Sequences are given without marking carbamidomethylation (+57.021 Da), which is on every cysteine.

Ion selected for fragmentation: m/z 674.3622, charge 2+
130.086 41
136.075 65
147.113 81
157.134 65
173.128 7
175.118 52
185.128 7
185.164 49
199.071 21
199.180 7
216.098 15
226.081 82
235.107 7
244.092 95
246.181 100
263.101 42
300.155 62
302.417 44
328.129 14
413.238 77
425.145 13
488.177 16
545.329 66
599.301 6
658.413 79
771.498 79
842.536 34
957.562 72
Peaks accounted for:
147.113 → y1 +K
246.181 → y2 +V
545.329 → y5 +DAI
658.413 → y6 +L
771.498 → y7 +L
842.536 → y8 +A
957.562 → y9 +D
244.092 → b2 +EN
130.086 → y1-NH3
226.081 → b2-H2O
488.177 → b4-H2O
216.098 → a2
157.134 → int(AL-CO)
185.128 → int(AL)
235.107 → int(FD-CO)
263.101 → int(FD)
300.155 → int(DAL)
413.238 → int(DALL)
Peptide: ENFDALLDAIVK
Chance of being right: 0.99
Modified residues: none
Mass error: +1.2 ppm
Intensity explained: 79%
Bond coverage: 8 of 11

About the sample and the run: The digest was prepared with trypsin. The measurements were made on Q Exactive.